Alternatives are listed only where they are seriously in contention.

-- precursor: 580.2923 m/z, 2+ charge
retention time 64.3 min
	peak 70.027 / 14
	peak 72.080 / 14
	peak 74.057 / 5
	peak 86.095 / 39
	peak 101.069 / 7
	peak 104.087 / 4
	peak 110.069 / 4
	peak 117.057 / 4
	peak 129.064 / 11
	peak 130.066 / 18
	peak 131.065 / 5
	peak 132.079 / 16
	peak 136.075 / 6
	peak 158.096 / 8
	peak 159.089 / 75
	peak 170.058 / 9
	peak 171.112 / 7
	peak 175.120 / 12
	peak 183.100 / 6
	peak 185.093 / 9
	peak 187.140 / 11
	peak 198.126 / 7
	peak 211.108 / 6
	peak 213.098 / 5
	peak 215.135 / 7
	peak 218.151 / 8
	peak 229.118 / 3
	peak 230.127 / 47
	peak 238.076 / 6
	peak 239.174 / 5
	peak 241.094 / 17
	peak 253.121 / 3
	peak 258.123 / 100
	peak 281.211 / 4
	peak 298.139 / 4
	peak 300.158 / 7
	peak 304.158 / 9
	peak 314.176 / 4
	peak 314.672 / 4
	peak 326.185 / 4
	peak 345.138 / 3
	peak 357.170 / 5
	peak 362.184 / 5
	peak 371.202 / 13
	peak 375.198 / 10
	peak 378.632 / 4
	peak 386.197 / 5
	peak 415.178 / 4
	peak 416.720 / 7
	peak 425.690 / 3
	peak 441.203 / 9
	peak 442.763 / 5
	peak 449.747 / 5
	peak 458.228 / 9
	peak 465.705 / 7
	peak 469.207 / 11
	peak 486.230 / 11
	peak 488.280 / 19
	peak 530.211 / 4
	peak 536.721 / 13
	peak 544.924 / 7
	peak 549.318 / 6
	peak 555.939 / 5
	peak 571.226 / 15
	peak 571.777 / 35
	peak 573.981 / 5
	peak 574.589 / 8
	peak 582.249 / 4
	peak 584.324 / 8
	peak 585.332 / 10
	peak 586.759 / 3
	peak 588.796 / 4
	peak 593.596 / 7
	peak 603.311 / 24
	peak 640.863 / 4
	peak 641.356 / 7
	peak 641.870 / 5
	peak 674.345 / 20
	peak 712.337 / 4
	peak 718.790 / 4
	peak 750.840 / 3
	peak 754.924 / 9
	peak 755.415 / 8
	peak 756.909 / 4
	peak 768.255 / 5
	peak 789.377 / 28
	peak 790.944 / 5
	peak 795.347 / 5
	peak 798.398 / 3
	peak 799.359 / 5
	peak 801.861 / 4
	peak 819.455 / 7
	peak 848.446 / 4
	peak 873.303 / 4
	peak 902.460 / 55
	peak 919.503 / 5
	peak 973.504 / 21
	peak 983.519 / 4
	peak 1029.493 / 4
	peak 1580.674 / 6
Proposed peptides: {"WALDADLAER": 0.99}
Modified residues: none | Chemical formula: C51H78N14O17 | Precursor mass error: +2.7 ppm | Bonds covered: 9 of 9 | Protein's organism: Haloferax mediterranei | Cleavage: one end was not made by the enzyme | Residues the ladder does not order: none
Labelled peaks:
  258.123 b2
  159.089 a1
  902.460 y8
  230.127 a2
  86.095 L/I immonium
  571.777 precursor-17^2
  789.377 y7
  603.311 y5
  973.504 y9
  674.345 y6
  488.280 y4
  371.202 b3
  175.120 y1
  486.230 b4
  375.198 y3
  304.158 y2
  229.118 internal-LD

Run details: Biological source: Haloferax mediterranei ATCC 33500. Experimental condition: strain: R-4 (ATCC 33500); material: membrane fraction (detergent micelles); genotype: wild type; treatment: anaerobic with 50 mM nitrate (denitrifying); time: 6 days anaerobic incubation; medium: 20% salt water with 0.5% yeast extract; extract: Triton X-100 solubilised membrane proteins; method: reversed-phase peptide LC, positive ESI QTOF, Auto MS/MS. The protease used was trypsin. Fragmentation type: CID.